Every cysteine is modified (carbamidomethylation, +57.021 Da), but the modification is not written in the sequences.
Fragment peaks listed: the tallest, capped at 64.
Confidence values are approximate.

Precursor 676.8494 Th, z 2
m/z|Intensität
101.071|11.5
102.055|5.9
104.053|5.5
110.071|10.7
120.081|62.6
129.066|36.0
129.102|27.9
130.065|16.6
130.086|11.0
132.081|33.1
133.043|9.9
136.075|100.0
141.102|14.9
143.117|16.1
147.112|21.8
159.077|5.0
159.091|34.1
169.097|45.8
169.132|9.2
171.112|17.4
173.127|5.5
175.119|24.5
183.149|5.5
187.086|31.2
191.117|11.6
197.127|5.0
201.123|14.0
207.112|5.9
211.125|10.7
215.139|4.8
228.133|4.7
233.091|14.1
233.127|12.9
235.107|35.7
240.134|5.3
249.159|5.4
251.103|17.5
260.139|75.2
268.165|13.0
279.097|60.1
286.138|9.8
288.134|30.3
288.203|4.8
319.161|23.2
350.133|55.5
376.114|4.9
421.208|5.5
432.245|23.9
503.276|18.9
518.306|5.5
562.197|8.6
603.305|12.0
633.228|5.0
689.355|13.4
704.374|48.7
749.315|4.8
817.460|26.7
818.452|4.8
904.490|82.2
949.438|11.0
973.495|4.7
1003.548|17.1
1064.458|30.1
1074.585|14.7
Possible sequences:
1. YDAVSLGEVMLR (prob. 99%)
PTMs: none; Calculated monoisotopic mass: 1351.6806 Da; Intensity explained: 36%; Bond coverage: 8 of 11; Order not shown by the fragments: Y1-D2, G7-E8, V9-M10
Fragment assignments:
102.055  Imm-E
104.053  Imm-M
136.075  Imm-Y
175.119  y1
251.103  a2
279.097  b2
286.138  DAV internal
288.203  y2
350.133  b3
518.306  y4
704.374  y6
817.460  y7
904.490  y8
1003.548  y9
1074.585  y10

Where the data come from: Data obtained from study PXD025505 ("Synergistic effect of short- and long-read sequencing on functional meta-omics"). The sample: organism: human gut metagenome; material: feces; clinical group: healthy; extract: protein fraction from sequential DNA/RNA/protein extraction, in-gel tryptic digest. Digestion was done with trypsin. Run on Q Exactive HF.